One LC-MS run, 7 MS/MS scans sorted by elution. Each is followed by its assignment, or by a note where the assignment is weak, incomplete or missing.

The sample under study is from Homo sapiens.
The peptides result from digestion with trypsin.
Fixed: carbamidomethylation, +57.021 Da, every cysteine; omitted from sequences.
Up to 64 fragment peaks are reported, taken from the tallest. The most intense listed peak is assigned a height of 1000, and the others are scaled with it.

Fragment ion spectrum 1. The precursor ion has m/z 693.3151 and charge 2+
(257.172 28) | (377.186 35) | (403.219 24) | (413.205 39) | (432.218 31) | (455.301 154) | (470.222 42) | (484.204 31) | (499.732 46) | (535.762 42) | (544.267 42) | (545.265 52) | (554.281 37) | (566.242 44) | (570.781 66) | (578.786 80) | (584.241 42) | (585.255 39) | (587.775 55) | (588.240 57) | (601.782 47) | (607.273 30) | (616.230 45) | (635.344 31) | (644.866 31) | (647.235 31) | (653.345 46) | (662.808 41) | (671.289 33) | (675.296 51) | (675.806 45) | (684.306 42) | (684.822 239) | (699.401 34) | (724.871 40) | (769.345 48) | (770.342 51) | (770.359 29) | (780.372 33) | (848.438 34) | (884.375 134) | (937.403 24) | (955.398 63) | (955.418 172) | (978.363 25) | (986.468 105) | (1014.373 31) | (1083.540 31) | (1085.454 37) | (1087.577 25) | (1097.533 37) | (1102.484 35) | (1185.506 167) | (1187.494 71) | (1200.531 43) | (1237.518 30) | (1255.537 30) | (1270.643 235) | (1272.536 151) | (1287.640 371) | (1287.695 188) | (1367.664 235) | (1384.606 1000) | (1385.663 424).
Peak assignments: 769.345 -> y6; 884.375 -> y7 +D; 955.418 -> y8 +A; 1185.506 -> y10 +TE; 1272.536 -> y11 +S; 1014.373 -> b9; 455.301 -> y4-H3PO4; 937.403 -> y8-H2O; 986.468 -> y9-H3PO4; 544.267 -> y10-H3PO4++; 584.241 -> y10-H2O++; 587.775 -> y11-H3PO4++; 413.205 -> b4-H2O; 684.306 -> precursor-H2O++
Call: LSTEADTDT[Phospho]PKK
Confidence in the match: 95%
Not ruled out: none
Modifications: phosphorylation on T9
Protein: Histone-lysine N-methyltransferase SETD2 (SETD2, Q9BYW2)
Position in protein: 1864-1875

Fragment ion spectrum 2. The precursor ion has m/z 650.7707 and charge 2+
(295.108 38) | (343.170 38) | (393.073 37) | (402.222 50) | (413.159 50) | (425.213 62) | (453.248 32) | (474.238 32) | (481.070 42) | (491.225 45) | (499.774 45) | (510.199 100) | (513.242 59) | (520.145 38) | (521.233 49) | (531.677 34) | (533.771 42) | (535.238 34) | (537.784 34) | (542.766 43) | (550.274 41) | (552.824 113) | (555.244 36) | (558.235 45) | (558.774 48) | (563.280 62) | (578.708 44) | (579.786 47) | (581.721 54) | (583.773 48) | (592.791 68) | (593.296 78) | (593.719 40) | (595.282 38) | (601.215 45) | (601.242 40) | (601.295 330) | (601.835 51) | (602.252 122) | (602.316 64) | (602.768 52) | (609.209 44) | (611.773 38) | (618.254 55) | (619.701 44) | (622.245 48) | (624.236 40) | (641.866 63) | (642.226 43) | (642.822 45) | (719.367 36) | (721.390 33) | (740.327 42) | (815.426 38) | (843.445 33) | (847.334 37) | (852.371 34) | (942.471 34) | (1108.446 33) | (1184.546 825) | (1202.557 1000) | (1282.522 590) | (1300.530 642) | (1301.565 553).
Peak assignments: 425.213 -> y3 +SYR; 474.238 -> y9++; 815.426 -> y7-H2O; 393.073 -> b4-H2O; 1300.530 -> precursor
Call: EGS[Phospho]GGGTLHSYR
Confidence in the match: 55%
Not ruled out: none

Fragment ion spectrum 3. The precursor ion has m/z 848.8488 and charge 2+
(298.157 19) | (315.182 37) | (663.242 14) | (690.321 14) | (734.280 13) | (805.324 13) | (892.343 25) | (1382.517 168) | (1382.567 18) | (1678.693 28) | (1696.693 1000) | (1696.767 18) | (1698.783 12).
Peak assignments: 663.242 -> y5; 734.280 -> y6 +A; 805.324 -> y7 +A; 892.343 -> y8 +S; 1382.517 -> y12; 315.182 -> b2 +WK; 690.321 -> b5 +PDY; 298.157 -> b2-NH3; 1696.693 -> precursor
Call: WKPDYDSAASEY[Phospho]GK
Confidence in the match: 85%
Not ruled out: none
Modifications: phosphorylation on Y12
Protein: Gamma-soluble NSF attachment protein (NAPG, Q99747)
Position in protein: 27-40

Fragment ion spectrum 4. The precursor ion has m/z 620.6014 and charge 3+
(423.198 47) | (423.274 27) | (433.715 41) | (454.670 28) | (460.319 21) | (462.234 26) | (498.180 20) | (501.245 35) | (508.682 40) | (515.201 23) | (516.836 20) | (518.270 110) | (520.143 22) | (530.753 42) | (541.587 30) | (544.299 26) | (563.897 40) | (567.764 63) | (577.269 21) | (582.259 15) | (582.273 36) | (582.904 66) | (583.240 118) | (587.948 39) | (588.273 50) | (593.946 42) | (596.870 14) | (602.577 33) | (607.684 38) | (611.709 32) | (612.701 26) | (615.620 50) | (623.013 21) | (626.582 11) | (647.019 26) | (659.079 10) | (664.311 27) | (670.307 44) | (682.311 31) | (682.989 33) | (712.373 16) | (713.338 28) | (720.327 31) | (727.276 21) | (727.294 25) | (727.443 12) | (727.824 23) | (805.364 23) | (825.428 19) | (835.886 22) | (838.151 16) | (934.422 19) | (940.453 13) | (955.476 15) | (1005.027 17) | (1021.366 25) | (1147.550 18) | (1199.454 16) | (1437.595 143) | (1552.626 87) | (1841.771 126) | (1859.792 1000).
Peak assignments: 515.201 -> y3 +PY[Phospho]R; 727.276 -> y5 +PD; 1437.595 -> y10; 1552.626 -> y11 +D; 563.897 -> y12+++ +H; 582.904 -> y13+++ +G; 423.198 -> b4; 498.180 -> y3-NH3; 670.307 -> y10-H3PO4++; 727.824 -> y11-H3PO4++; 518.270 -> b9-H3PO4++; 587.948 -> precursor-H3PO4+++; 1859.792 -> precursor; 583.240 -> y13+++ isotope
Call: LGHDPYRLT[Phospho]PDPY[Phospho]R
Confidence in the match: 90%
Not ruled out: none
Modifications: phosphorylation on T9 and phosphorylation on Y13
Protein: Protein SON (SON, P18583)
Position in protein: 951-964

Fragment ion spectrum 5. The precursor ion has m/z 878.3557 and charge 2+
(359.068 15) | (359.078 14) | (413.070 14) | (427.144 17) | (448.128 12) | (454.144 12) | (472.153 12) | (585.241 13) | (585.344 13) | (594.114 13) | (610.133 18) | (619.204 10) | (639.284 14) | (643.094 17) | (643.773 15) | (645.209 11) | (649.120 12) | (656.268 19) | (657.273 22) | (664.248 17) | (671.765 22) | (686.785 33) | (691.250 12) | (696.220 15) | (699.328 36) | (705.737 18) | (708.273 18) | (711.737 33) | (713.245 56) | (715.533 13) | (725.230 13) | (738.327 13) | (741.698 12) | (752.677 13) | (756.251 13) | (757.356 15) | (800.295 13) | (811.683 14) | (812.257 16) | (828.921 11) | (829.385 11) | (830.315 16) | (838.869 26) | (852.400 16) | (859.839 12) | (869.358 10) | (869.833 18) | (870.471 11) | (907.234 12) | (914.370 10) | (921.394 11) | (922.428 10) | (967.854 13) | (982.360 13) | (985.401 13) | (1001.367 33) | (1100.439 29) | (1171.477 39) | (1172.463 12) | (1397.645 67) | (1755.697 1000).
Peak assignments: 800.295 -> y6; 1001.367 -> y8 +SN; 1100.439 -> y9 +V; 1171.477 -> y10 +A; 1397.645 -> y12 +LI; 699.328 -> y12++; 359.068 -> b2 +Y[Phospho]D; 472.153 -> b3 +L; 585.241 -> b4 +I; 656.268 -> b5 +A; 454.144 -> b3-H2O; 869.358 -> precursor-H2O++; 869.833 -> precursor-NH3++; 1755.697 -> precursor
Call: Y[Phospho]DLIAVSNHY[Phospho]GGMR
Confidence in the match: 90%
Not ruled out: none
Modifications: phosphorylation on Y1 and phosphorylation on Y10
Protein: Ubiquitin carboxyl-terminal hydrolase 11 (USP11, P51784)
Position in protein: 872-885

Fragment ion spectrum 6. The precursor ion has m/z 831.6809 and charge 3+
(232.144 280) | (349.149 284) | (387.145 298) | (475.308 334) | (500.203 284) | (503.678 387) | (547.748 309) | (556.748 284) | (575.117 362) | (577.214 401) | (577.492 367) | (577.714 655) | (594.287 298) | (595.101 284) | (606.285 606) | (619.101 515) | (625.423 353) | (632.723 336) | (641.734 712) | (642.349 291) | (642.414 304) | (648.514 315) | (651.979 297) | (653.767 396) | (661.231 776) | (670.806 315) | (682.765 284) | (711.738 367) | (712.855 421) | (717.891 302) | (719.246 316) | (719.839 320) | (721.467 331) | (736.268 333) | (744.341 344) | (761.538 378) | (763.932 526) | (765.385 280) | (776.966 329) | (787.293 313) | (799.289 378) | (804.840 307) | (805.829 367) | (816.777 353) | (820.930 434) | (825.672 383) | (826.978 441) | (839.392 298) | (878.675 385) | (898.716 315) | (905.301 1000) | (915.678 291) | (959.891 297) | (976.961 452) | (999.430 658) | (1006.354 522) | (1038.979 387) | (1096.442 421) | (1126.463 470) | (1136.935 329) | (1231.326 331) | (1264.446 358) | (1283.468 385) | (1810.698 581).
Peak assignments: 232.144 -> y2 +GR; 661.231 -> y5 +EGY[Phospho]; 905.301 -> y7 +DE; 1006.354 -> y8 +T; 503.678 -> y8++; 577.214 -> y9++ +F; 641.734 -> y10++ +E; 804.840 -> y13++ +NLV; 1264.446 -> y10-H2O; 632.723 -> y10-H2O++; 682.765 -> y11-NH3++; 959.891 -> y16-H2O++; 825.672 -> precursor-H2O+++
Call: ENPSEEAQNLVEFTDEEGY[Phospho]GR
Confidence in the match: 90%
Not ruled out: none
Modifications: phosphorylation on Y19
Protein: Splicing factor 3A subunit 3 (SF3A3, Q12874)
Position in protein: 118-138

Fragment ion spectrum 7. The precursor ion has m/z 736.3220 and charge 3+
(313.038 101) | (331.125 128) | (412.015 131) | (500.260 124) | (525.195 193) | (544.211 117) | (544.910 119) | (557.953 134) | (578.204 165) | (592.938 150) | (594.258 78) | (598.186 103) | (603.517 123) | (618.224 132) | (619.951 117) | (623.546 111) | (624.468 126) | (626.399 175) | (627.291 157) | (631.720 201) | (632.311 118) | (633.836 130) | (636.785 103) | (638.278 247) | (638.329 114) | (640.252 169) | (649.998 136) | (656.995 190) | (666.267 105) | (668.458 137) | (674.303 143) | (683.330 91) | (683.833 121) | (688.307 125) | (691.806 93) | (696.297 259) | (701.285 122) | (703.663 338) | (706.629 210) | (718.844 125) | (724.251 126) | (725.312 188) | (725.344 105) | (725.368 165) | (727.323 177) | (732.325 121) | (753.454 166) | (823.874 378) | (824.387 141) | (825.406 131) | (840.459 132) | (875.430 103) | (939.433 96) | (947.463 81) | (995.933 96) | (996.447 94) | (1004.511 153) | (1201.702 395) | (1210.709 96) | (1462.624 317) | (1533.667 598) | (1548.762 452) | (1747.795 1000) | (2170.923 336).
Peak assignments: 696.297 -> y12++; 1462.624 -> y13 +A; 1533.667 -> y14 +A; 823.874 -> y15++ +L; 1747.795 -> y16 +T; 995.933 -> y18++ +DQ; 674.303 -> b6; 1548.762 -> y15-H3PO4; 825.406 -> y16-H3PO4++; 727.323 -> b7-H2O; 703.663 -> precursor-H3PO4+++; 331.125 -> internal-SDQ
Call: ESDQTLAALLS[Phospho]PKES[Phospho]SGGEK
Confidence in the match: 50%
Not ruled out: ESDQTLAALLS[Phospho]PKESS[Phospho]GGEK, 30%; ESDQTLAALLSPKES[Phospho]S[Phospho]GGEK, 10%
Protein: Protein SON (SON, P18583)
Position in protein: 1687-1706